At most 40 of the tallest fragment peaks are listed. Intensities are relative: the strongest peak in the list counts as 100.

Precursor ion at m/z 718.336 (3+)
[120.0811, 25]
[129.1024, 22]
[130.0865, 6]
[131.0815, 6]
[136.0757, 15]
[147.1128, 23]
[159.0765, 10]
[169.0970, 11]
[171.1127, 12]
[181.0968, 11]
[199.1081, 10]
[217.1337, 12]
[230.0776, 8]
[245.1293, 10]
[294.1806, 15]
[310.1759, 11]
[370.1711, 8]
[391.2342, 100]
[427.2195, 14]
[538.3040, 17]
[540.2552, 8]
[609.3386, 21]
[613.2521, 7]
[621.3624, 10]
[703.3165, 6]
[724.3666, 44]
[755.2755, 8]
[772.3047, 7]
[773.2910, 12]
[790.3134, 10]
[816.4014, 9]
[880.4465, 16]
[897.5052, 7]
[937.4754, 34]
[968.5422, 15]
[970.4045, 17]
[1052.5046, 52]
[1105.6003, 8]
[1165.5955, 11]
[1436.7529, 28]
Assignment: GTGTANQC[Carbamidomethyl]PTIDGGVDAFPFK
Match confidence: very high, 99%
Modifications: carbamidomethylation on C8; Elemental formula: C93H141N25O32S; Bonds covered: 11 of 20; From protein: 33 kDa subunit of oxygen evolving system of photosystem II (LOC100827507, I1H3F3); Species: Brachypodium distachyon
Fragment assignments:
[120.0811, 25] (F immonium)
[129.1024, 22] (y1-H2O)
[130.0865, 6] (y1-NH3)
[131.0815, 6] (a2)
[136.0757, 15] (none)
[147.1128, 23] (y1)
[159.0765, 10] (b2)
[169.0970, 11] (none)
[171.1127, 12] (int PT-CO)
[181.0968, 11] (int PT-H2O)
[199.1081, 10] (int PT)
[217.1337, 12] (int FP-CO)
[230.0776, 8] (int DGG)
[245.1293, 10] (int FP)
[294.1806, 15] (y2)
[310.1759, 11] (none)
[370.1711, 8] (b5-H2O)
[391.2342, 100] (y3)
[427.2195, 14] (int PTID)
[538.3040, 17] (y4)
[540.2552, 8] (none)
[609.3386, 21] (y5)
[613.2521, 7] (b7-NH3)
[621.3624, 10] (none)
[703.3165, 6] (none)
[724.3666, 44] (y6)
[755.2755, 8] (none)
[772.3047, 7] (b8-H2O)
[773.2910, 12] (b8-NH3)
[790.3134, 10] (b8)
[816.4014, 9] (none)
[880.4465, 16] (none)
[897.5052, 7] (none)
[937.4754, 34] (y9)
[968.5422, 15] (none)
[970.4045, 17] (b10-H2O)
[1052.5046, 52] (y10)
[1105.6003, 8] (none)
[1165.5955, 11] (y11)
[1436.7529, 28] (none)

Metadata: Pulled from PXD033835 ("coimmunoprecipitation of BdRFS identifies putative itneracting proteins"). Material from Brachypodium distachyon was analysed. Co-IP eluates run briefly on 12.5% SDS-PAGE, excised as single band, reduced, alkylated, in-gel trypsin digested; nanoLC on C18 PepMap 25 cm, 30 min gradient; Q Exactive HF-X top-15 DDA with HCD. Recorded for this sample: material: leaf; health: healthy; extract: co-immunoprecipitation eluate, in-gel trypsin digest. Protein digestion was performed with trypsin. Where isotope peaks gave a fragment's charge, it was converted to its singly charged m/z.